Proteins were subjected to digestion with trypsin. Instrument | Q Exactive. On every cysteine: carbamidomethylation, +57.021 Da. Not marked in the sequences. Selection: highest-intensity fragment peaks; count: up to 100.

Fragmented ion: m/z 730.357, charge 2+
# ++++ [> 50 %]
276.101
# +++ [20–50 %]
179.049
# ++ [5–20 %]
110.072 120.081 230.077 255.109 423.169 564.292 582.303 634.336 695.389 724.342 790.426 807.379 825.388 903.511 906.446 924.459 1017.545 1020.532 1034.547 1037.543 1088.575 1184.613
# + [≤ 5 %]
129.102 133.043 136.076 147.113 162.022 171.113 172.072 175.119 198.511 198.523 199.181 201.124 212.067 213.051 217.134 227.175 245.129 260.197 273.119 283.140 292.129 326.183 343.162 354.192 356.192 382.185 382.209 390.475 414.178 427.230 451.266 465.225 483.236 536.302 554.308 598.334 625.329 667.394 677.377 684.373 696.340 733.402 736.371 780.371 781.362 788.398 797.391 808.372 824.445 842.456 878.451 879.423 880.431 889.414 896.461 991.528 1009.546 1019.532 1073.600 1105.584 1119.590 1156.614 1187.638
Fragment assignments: 179.049 [y1 +C], 276.101 [y2 +P], 423.169 [y3 +F], 736.371 [y6 +TVI], 230.077 [b2 +DN], 343.162 [b3 +I], 724.342 [b6 +PFH], 825.388 [b7 +T], 924.459 [b8 +V], 1037.543 [b9 +I], 1184.613 [b10 +F], 212.067 [b2-H2O], 213.051 [b2-NH3], 807.379 [b7-H2O], 906.446 [b8-H2O], 1019.532 [b9-H2O], 797.391 [a7], 896.461 [a8], 1009.546 [a9], 1156.614 [a10], 201.124 [int. TV], 217.134 [int. PF-CO], 245.129 [int. PF], 382.185 [int. PFH], 451.266 [int. HTVI], 483.236 [int. PFHT], 582.303 [int. PFHTV], 695.389 [int. PFHTVI], 110.072 [imm. H], 120.081 [imm. F], 133.043 [imm. C(cam)]
Best match: DNIPFHTVIFPC
ID confidence: secure, 99%
Other candidates: none
Monoisotopic mass: 1458.6966 Da
Bonds covered: 8 of 11
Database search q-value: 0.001
Termini: one end was not made by the enzyme